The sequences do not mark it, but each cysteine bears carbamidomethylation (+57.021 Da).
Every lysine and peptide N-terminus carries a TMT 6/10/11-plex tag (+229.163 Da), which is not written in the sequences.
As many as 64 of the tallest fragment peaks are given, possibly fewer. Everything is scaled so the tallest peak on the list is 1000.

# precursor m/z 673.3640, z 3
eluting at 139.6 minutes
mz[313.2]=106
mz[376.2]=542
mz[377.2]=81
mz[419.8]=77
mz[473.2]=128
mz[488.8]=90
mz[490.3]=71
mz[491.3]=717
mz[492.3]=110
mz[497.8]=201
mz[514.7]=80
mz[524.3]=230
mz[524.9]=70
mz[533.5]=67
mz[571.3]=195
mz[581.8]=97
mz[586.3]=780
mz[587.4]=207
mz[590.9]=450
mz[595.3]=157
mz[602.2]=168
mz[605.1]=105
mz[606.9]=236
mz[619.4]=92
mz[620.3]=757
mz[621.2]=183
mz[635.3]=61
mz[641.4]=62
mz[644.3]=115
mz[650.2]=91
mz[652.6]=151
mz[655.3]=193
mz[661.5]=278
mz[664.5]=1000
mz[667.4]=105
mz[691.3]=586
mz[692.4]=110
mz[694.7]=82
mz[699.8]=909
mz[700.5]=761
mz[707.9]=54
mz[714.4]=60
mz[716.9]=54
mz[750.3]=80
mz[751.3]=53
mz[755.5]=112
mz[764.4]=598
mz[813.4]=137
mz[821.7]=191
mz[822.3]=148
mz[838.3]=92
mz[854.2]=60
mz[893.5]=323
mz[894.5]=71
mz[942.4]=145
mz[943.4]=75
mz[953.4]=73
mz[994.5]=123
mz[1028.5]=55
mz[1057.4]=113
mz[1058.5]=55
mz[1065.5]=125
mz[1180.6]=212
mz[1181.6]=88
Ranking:
1. ENLPPLTADFAEDK, 99%
Formula: C85[13C]8H146N18[15N]2O29; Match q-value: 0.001; Protein match: Albumin (ALB, P02769); Species: Bos taurus; Observed mass: 2017.070 Da; Residues the ladder does not order: E1-N2, P4-L6
Ion assignments: 376.2 -> y1, 377.2 -> y1 13C, 419.8 -> y5++, 473.2 -> b2, 488.8 -> b7-H2O++, 491.3 -> y2, 492.3 -> y2 13C, 497.8 -> b7++, 524.3 -> b8-H2O++, 533.5 -> b8++, 581.8 -> b9-H2O++, 586.3 -> b3, 587.4 -> b3 13C, 590.9 -> b9++, 620.3 -> y3, 621.2 -> y3 13C, 655.3 -> a4 or b10-H2O++, 664.5 -> b10++, 667.4 -> prec-H2O+++, 691.3 -> y4, 692.4 -> y4 13C, 699.8 -> b11++, 707.9 -> y11-H2O++, 716.9 -> y11++, 755.5 -> b12-H2O++, 764.4 -> b12++, 838.3 -> y5, 893.5 -> b6, 894.5 -> b6 13C, 953.4 -> y6, 994.5 -> b7, 1065.5 -> b8, 1180.6 -> b9, 1181.6 -> b9 13C

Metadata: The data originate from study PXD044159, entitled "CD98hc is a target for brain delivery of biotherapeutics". organism=Homo sapiens. Protease for the digest: trypsin. For these measurements the instrument was Orbitrap Fusion and fragmentation was done by CID. Fragment m/z values are accurate only to about 0.5.